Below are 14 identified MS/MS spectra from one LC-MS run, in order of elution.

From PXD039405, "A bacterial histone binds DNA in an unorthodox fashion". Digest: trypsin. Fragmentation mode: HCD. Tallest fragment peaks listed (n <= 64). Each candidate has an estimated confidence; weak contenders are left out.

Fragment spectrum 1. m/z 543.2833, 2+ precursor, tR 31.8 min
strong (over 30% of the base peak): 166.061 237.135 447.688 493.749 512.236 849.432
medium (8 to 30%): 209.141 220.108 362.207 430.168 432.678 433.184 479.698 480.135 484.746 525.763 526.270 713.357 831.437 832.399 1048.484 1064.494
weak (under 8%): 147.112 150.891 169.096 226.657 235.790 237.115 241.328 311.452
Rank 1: VHGTLSENTK (probable)
Explained intensity: 45%; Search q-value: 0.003
Assigned peaks: 147.112: y1 +K; 362.207: y3 +NT; 849.432: y8; 493.749: y9^2 +H; 237.135: b2 +VH; 832.399: y8-NH3; 484.746: y9-H2O^2; 209.141: a2

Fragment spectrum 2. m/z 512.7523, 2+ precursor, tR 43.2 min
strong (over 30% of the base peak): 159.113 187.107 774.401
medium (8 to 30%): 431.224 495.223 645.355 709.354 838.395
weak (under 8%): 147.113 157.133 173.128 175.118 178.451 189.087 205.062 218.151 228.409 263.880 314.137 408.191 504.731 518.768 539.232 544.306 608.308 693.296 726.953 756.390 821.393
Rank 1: SVETLSGGM[+15.9949]K (secure)
Explained intensity: 81%; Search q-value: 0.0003
Assigned peaks: 147.113: y1 +K; 408.191: y4 +GGM[+15.9949]; 495.223: y5 +S; 608.308: y6 +L; 709.354: y7 +T; 838.395: y8 +E; 187.107: b2 +SV; 431.224: y5-CH4SO; 544.306: y6-CH4SO; 645.355: y7-CH4SO; 774.401: y8-CH4SO; 159.113: a2; 205.062: internal GM[+15.9949]

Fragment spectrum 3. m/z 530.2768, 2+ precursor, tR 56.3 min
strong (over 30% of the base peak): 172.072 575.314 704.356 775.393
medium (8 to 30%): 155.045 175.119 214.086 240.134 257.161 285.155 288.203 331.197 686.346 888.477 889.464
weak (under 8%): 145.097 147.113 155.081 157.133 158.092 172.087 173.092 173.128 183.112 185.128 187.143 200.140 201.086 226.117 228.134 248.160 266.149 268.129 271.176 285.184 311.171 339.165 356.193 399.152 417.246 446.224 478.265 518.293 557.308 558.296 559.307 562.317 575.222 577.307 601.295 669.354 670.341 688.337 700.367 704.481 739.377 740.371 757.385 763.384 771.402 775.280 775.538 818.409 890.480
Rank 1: GNIAEGTELR (secure)
Explained intensity: 73%; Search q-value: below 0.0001; Protein: LysM domain-containing protein (B9G79_17925, A0A1Z3NCX2)
Assigned peaks: 175.119: y1 +R; 288.203: y2 +L; 417.246: y3 +E; 518.293: y4 +T; 575.314: y5 +G; 704.356: y6 +E; 775.393: y7 +A; 888.477: y8 +I; 172.072: b2 +GN; 285.155: b3 +I; 356.193: b4 +A; 158.092: y1-NH3; 271.176: y2-NH3; 557.308: y5-H2O; 686.346: y6-H2O; 757.385: y7-H2O; 155.045: b2-NH3; 268.129: b3-NH3; 339.165: b4-NH3; 257.161: a3; 157.133: internal IA-CO; 173.092: internal AE-CO; 185.128: internal IA; 200.140: internal NI-CO; 201.086: internal AE; 228.134: internal NI

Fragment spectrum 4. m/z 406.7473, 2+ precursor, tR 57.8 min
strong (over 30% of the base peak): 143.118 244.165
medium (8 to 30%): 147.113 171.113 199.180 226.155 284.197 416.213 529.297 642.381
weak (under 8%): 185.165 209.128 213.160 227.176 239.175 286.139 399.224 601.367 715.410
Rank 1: AVIIGDPK (secure)
Explained intensity: 98%; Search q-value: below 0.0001
Assigned peaks: 147.113: y1 +K; 244.165: y2 +P; 416.213: y4 +GD; 529.297: y5 +I; 642.381: y6 +I; 171.113: b2 +AV; 284.197: b3 +I; 226.155: y2-H2O; 143.118: a2; 185.165: internal VI-CO; 199.180: internal II-CO; 213.160: internal VI; 227.176: internal II; 286.139: internal IGD; 399.224: internal IIGD

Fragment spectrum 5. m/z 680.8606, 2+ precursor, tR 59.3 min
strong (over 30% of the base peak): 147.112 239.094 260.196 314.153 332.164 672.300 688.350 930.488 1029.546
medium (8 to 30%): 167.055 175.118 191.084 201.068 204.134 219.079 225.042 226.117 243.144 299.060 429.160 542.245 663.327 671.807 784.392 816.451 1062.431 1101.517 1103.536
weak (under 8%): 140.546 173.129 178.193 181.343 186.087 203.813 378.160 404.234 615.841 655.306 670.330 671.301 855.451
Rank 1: MSLVNKPSEDIK (secure)
Explained intensity: 65%; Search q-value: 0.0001; Protein: Beta sliding clamp (B9G79_00140, A0A1Z3N3P9)
Assigned peaks: 147.112: y1 +K; 260.196: y2 +I; 688.350: y6; 816.451: y7 +K; 930.488: y8 +N; 1029.546: y9 +V; 219.079: b2 +MS; 332.164: b3 +L; 1101.517: b10; 670.330: y6-H2O; 201.068: b2-H2O; 314.153: b3-H2O; 191.084: a2; 243.144: internal NK; 429.160: internal PSED; 542.245: internal PSEDI

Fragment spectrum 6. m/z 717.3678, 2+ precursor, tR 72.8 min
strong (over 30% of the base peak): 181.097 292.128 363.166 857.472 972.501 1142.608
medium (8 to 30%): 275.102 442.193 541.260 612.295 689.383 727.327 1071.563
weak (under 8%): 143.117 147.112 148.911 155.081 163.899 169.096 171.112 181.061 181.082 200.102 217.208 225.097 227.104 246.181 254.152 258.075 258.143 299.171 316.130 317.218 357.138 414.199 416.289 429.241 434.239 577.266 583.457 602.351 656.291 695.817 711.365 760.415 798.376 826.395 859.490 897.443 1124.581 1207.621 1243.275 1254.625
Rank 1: YQAVDPASGEVAVK (secure)
Explained intensity: 72%; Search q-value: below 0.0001; Protein: D-ribose periplasmic binding protein (rbsB, Q6MLD7)
Assigned peaks: 147.112: y1 +K; 246.181: y2 +V; 317.218: y3 +A; 416.289: y4 +V; 602.351: y6 +GE; 689.383: y7 +S; 760.415: y8 +A; 857.472: y9 +P; 429.241: y9^2; 972.501: y10 +D; 1071.563: y11 +V; 1142.608: y12 +A; 292.128: b2 +YQ; 363.166: b3 +A; 577.266: b5 +VD; 1124.581: y12-H2O; 275.102: b2-NH3; 143.117: internal AV-CO; 169.096: internal PA; 171.112: internal AV; 200.102: internal QA; 299.171: internal QAV; 414.199: internal QAVD; 442.193: internal PASGE; 541.260: internal PASGEV

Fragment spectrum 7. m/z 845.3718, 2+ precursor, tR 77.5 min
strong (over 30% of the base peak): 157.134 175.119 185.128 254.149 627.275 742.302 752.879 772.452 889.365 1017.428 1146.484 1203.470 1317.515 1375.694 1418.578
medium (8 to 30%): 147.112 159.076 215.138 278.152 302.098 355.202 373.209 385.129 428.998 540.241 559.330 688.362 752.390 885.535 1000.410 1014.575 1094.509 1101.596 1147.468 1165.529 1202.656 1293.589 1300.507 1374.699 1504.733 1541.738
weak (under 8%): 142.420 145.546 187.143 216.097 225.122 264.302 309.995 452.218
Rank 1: GTLTNGEQFDSSYDR (secure)
Explained intensity: 56%; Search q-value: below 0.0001
Assigned peaks: 175.119: y1 +R; 540.241: y4 +SYD; 627.275: y5 +S; 742.302: y6 +D; 889.365: y7 +F; 1017.428: y8 +Q; 1146.484: y9 +E; 1203.470: y10 +G; 1317.515: y11 +N; 1418.578: y12 +T; 159.076: b2 +GT; 373.209: b4 +LT; 1000.410: y8-NH3; 1300.507: y11-NH3; 254.149: b3-H2O; 355.202: b4-H2O; 187.143: internal TL-CO; 215.138: internal TL; 216.097: internal TN
Probable second peptide in the scan: ALEGDTSEIGRPAIMK [z=2] - 147.112: y1; 185.128: b2; 278.152: y2; 559.330: y5; 772.452: y7; 885.535: y8; 1014.575: y9; 1202.656: y11; 1374.699: y13

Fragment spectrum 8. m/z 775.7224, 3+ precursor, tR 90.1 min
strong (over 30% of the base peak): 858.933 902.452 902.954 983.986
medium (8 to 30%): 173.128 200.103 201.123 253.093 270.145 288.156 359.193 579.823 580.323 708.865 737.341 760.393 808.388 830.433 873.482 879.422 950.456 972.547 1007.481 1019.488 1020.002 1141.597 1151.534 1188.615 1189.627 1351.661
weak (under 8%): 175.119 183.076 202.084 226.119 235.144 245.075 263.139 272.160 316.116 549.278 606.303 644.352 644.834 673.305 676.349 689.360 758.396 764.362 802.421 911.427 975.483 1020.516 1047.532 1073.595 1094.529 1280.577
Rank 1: SSLAYSGGSVEEPLSGVRPNYR (secure)
Explained intensity: 47%; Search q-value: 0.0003; Protein: Uncharacterized protein (B9G79_04265, A0A1Z3N5Z1)
Assigned peaks: 175.119: y1 +R; 549.278: y4 +PNY; 579.823: y10^2; 644.352: y11^2 +E; 708.865: y12^2 +E; 758.396: y13^2 +V; 830.433: y15^2 +GS; 858.933: y16^2 +G; 902.452: y17^2 +S; 983.986: y18^2 +Y; 288.156: b3 +SSL; 359.193: b4 +A; 975.483: y18-NH3^2; 270.145: b3-H2O; 202.084: internal SGG; 902.954: y17^2+i
Probable second peptide in the scan: TVAEGSGAAAMAAAMSR [z=2] - 201.123: b2; 272.160: b3; 606.303: y6; 737.341: y7; 879.422: y9; 950.456: y10; 1007.481: y11; 1151.534: y13; 1280.577: y14

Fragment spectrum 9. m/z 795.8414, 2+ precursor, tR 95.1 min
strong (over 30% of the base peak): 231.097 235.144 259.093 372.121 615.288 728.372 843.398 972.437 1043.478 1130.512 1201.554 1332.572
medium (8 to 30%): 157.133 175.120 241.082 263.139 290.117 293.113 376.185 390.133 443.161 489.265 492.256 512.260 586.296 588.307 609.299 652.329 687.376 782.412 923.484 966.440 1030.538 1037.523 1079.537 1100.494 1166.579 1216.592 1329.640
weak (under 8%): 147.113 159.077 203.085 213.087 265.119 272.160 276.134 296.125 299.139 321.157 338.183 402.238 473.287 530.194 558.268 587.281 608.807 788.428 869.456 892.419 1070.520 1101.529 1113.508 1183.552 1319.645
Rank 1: EEMASAEDLGGYYR (secure)
Explained intensity: 57%; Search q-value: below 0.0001; Protein: UDP-glucose 4-epimerase (capE, Q6MME2)
Assigned peaks: 175.120: y1 +R; 338.183: y2 +Y; 558.268: y4 +GY; 615.288: y5 +G; 728.372: y6 +L; 843.398: y7 +D; 972.437: y8 +E; 1043.478: y9 +A; 1130.512: y10 +S; 1201.554: y11 +A; 259.093: b2 +EE; 390.133: b3 +M; 321.157: y2-NH3; 241.082: b2-H2O; 372.121: b3-H2O; 443.161: b4-H2O; 530.194: b5-H2O; 231.097: a2; 159.077: internal AS; 203.085: internal MA; 290.117: internal MAS

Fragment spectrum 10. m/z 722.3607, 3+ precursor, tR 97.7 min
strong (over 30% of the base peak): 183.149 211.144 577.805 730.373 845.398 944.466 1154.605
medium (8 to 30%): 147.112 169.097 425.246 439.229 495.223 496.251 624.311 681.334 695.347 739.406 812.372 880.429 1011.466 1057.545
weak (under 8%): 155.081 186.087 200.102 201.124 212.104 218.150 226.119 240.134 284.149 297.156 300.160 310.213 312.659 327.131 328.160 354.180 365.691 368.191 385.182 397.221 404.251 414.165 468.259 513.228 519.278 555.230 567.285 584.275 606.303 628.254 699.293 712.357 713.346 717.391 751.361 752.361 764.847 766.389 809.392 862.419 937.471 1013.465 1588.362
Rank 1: GAAPAAGGAAAGGMPLVDPNDSVAK (secure)
Explained intensity: 80%; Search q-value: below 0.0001; Protein: High-potential iron-sulfur protein (Bd1802, Q6MM43)
Assigned peaks: 147.112: y1 +K; 218.150: y2 +A; 404.251: y4 +SV; 519.278: y5 +D; 730.373: y7 +PN; 365.691: y7^2; 845.398: y8 +D; 944.466: y9 +V; 1057.545: y10 +L; 1154.605: y11 +P; 577.805: y11^2; 200.102: b3 +GAA; 297.156: b4 +P; 368.191: b5 +A; 439.229: b6 +A; 496.251: b7 +G; 624.311: b9 +GA; 695.347: b10 +A; 766.389: b11 +A; 880.429: b13 +GG; 1011.466: b14 +M; 201.124: y2-NH3; 712.357: y7-H2O; 713.346: y7-NH3; 606.303: b9-H2O; 862.419: b13-H2O; 468.259: a7; 169.097: internal AP; 183.149: internal PL-CO; 186.087: internal AGG; 211.144: internal PL; 212.104: internal PN; 240.134: internal AAP; 310.213: internal PLV; 327.131: internal DPN; 354.180: internal PAAGG; 414.165: internal PNDS; 513.228: internal PNDSV

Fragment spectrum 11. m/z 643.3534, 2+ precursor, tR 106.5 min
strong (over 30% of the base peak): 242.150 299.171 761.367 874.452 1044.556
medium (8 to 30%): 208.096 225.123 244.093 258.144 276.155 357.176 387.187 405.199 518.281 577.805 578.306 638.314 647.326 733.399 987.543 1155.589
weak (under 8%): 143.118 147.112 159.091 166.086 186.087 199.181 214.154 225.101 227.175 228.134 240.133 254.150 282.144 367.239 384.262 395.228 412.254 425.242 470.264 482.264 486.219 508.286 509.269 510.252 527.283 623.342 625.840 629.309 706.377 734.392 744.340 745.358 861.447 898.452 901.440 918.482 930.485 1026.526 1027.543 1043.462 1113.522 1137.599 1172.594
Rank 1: IQGLLNELEEK (secure)
Explained intensity: 82%; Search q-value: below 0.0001; Protein: Uncharacterized protein (Bd2680, Q6MJT8)
Assigned peaks: 147.112: y1 +K; 276.155: y2 +E; 405.199: y3 +E; 518.281: y4 +L; 647.326: y5 +E; 761.367: y6 +N; 874.452: y7 +L; 987.543: y8 +L; 1044.556: y9 +G; 242.150: b2 +IQ; 299.171: b3 +G; 412.254: b4 +L; 258.144: y2-H2O; 387.187: y3-H2O; 629.309: y5-H2O; 744.340: y6-NH3; 1027.543: y9-NH3; 1155.589: y10-NH3; 577.805: y10-H2O^2; 225.123: b2-NH3; 282.144: b3-NH3; 395.228: b4-NH3; 214.154: a2; 384.262: a4; 186.087: internal QG; 199.181: internal LL-CO; 227.175: internal LL; 228.134: internal LN; 244.093: internal NE; 357.176: internal LNE; 470.264: internal LLNE; 486.219: internal NELE; 578.306: y10-H2O^2+i

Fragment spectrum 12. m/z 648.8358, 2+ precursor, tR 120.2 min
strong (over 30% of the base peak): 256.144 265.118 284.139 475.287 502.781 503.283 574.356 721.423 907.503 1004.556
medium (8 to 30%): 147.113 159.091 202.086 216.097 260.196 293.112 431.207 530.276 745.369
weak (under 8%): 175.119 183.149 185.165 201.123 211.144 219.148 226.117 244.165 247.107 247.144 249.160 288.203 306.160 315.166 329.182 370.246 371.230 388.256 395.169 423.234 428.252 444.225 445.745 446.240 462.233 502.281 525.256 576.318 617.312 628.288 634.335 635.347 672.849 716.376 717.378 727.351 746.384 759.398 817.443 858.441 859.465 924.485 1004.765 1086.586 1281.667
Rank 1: YEPWFVSQIK (secure)
Explained intensity: 84%; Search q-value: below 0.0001; Protein: Large ribosomal subunit protein uL3 (rplC, Q6MJ15)
Assigned peaks: 147.113: y1 +K; 260.196: y2 +I; 388.256: y3 +Q; 475.287: y4 +S; 574.356: y5 +V; 721.423: y6 +F; 907.503: y7 +W; 1004.556: y8 +P; 502.781: y8^2; 293.112: b2 +YE; 370.246: y3-H2O; 371.230: y3-NH3; 445.745: y7-NH3^2; 265.118: a2; 216.097: internal SQ; 219.148: internal FV-CO; 247.144: internal FV; 256.144: internal PW-CO; 284.139: internal PW; 315.166: internal VSQ; 329.182: internal SQI; 428.252: internal VSQI; 431.207: internal PWF; 462.233: internal FVSQ; 530.276: internal PWFV; 745.369: internal PWFVSQ; 159.091: W immonium; 503.283: y8^2+i

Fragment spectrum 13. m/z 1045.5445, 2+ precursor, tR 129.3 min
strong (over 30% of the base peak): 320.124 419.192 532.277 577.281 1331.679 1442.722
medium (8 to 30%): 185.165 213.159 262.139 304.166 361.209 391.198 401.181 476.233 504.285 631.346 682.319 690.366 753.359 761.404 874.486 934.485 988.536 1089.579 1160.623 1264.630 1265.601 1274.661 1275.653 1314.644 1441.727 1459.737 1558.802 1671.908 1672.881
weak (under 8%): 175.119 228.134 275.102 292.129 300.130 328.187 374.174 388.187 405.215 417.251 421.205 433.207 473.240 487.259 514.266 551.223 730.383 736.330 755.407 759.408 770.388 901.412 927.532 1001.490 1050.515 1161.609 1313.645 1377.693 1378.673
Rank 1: DGFVLVQGNATNLALTDVDK (secure)
Explained intensity: 81%; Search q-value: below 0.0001; Protein: VCBS repeat-containing protein (B9G79_17625, A0A1Z3NCQ5)
Assigned peaks: 262.139: y2 +DK; 361.209: y3 +V; 476.233: y4 +D; 577.281: y5 +T; 690.366: y6 +L; 761.404: y7 +A; 874.486: y8 +L; 988.536: y9 +N; 1089.579: y10 +T; 1160.623: y11 +A; 1274.661: y12 +N; 1331.679: y13 +G; 1459.737: y14 +Q; 730.383: y14^2; 1558.802: y15 +V; 1671.908: y16 +L; 320.124: b3 +DGF; 419.192: b4 +V; 532.277: b5 +L; 631.346: b6 +V; 759.408: b7 +Q; 1314.644: y13-NH3; 1441.727: y14-H2O; 1442.722: y14-NH3; 401.181: b4-H2O; 514.266: b5-H2O; 292.129: a3; 391.198: a4; 504.285: a5; 185.165: internal VL-CO; 213.159: internal VL; 228.134: internal VQ; 300.130: internal QGN; 304.166: internal GFV; 417.251: internal GFVL

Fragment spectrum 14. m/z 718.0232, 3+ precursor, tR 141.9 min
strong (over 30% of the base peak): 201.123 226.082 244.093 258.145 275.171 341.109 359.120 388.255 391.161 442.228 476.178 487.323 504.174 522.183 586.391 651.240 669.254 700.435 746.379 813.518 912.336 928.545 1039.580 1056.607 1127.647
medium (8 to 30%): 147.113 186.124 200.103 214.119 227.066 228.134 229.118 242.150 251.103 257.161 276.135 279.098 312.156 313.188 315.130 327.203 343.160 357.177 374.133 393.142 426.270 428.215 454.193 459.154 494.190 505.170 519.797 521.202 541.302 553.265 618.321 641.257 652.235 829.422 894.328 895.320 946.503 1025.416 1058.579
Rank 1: ENDYFQDLAQDINVVLQK (secure)
Explained intensity: 82%; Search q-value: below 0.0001; Protein: HAMP domain-containing protein (B9G79_04280, A0A1Z3N5S8)
Assigned peaks: 147.113: y1 +K; 275.171: y2 +Q; 388.255: y3 +L; 487.323: y4 +V; 586.391: y5 +V; 700.435: y6 +N; 813.518: y7 +I; 928.545: y8 +D; 1056.607: y9 +Q; 1127.647: y10 +A; 244.093: b2 +EN; 359.120: b3 +D; 522.183: b4 +Y; 669.254: b5 +F; 912.336: b7 +QD; 1025.416: b8 +L; 257.161: y2-H2O; 258.145: y2-NH3; 1039.580: y9-NH3; 519.797: y9-H2O^2; 226.082: b2-H2O; 227.066: b2-NH3; 341.109: b3-H2O; 504.174: b4-H2O; 651.240: b5-H2O; 894.328: b7-H2O; 494.190: a4; 641.257: a5; 186.124: internal NV-CO; 200.103: internal AQ; 201.123: internal DL-CO; 214.119: internal NV; 228.134: internal IN; 229.118: internal DL; 242.150: internal LQ; 251.103: internal DY-CO; 276.135: internal FQ; 279.098: internal DY; 313.188: internal LAQ; 315.130: internal AQD; 327.203: internal INV; 343.160: internal DIN; 357.177: internal QDL; 391.161: internal FQD; 393.142: internal NDY; 426.270: internal INVV; 428.215: internal QDLA; 442.228: internal DINV